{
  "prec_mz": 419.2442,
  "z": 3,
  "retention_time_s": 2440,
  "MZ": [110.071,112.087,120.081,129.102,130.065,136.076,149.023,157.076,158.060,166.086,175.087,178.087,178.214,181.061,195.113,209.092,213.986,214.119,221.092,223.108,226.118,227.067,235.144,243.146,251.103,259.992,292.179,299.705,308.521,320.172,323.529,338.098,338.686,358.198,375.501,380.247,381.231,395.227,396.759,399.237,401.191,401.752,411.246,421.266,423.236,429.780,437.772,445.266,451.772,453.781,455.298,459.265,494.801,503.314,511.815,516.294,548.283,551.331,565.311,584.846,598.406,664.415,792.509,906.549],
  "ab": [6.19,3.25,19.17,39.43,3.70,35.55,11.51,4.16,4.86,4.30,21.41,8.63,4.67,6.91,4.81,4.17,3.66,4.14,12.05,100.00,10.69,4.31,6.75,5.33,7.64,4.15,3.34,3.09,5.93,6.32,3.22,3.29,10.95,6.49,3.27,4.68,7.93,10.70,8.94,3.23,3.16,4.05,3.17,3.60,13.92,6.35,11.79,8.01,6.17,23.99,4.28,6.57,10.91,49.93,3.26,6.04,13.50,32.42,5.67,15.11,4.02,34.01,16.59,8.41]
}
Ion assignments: 166.086: y1+ +F, 423.236: y3+ +TR, 551.331: y4+ +K, 664.415: y5+ +I, 792.509: y6+ +K, 396.759: y6++, 906.549: y7+ +N, 453.781: y7++, 503.314: y8++ +V, 584.846: y9++ +Y, 251.103: b2+ +SY, 445.266: y7-NH3++, 494.801: y8-NH3++, 223.108: a2+, 214.119: int(VN), 243.146: int(NK), 455.298: int(VNKI), 112.087: Imm-R-NH3, 120.081: Imm-F, 136.076: Imm-Y
Peptide candidates:
- SYVNKIKTRF (prob. 99%)
Chemical formula: C58H94N16O15; Theoretical neutral mass: 1254.7085 Da; Error: +1.8 ppm; Explained intensity: 57%; Source protein: Paired amphipathic helix protein Sin3b (SIN3B, O75182); Location: 167-176; Organism: Homo sapiens; Residues whose order the peaks leave open: T8-R9

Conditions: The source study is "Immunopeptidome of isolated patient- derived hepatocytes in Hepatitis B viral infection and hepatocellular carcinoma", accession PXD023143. The biological source of the sample is Homo sapiens. Experimental condition: extract: HLA-I bound peptides (immunoprecipitation). The analysis was done without digesting the sample with a protease. Which instrument and fragmentation? Orbitrap Fusion Lumos and HCD.